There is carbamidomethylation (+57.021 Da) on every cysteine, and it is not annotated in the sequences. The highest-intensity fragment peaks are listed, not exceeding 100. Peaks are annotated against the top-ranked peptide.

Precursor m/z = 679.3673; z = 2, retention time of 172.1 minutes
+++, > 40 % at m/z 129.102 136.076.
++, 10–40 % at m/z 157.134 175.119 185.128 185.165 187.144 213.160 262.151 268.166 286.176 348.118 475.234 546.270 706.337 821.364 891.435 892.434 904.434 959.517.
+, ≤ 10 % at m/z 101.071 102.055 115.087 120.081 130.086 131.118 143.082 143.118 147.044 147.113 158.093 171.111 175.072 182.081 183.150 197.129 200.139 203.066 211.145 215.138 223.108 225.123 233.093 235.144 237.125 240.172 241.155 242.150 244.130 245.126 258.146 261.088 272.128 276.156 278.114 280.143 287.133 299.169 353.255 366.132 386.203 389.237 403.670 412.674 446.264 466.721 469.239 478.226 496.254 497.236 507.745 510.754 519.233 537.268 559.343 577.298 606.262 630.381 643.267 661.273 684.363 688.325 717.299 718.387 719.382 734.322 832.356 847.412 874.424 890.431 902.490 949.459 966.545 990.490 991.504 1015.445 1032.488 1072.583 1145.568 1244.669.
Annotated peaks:
m/z 175.119: y1+
m/z 519.233: y4+
m/z 606.262: y5+
m/z 734.322: y6+
m/z 847.412: y7+
m/z 904.434: y8+
m/z 1032.488: y9+
m/z 1145.568: y10+
m/z 213.160: b2+
m/z 158.093: y1-NH3+
m/z 717.299: y6-NH3+
m/z 1015.445: y9-NH3+
m/z 507.745: y9-H2O++
m/z 185.165: a2+
m/z 101.071: imm Q
Match: LVLQGLQSPSCR 0.99
Modifications: only the fixed ones
Molecular formula: C57H100N18O18S
Theoretical neutral mass: 1356.7184 Da
Mass error: +1.2 ppm
Explained intensity: 16%
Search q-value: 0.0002
Protein: Ribonuclease inhibitor (RNH1, A0ABI7W5Q9)
Protein positions: 113-124
Looks chimeric with: LATLGGSQALGLEK (2+, m/z 679.39): y1+ 147.113, b2+ 185.128, y2+ 276.156, b3+ 286.176, y3+ 389.237, y5+ 559.343, y6+ 630.381, y9+ 902.490, y10+ 959.517

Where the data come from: Material from Felis catus was analysed. Recorded for this sample: material: brain tissue; health: healthy. For digestion, trypsin was used. Fragmentation was carried out by HCD, with Q Exactive HF as the instrument.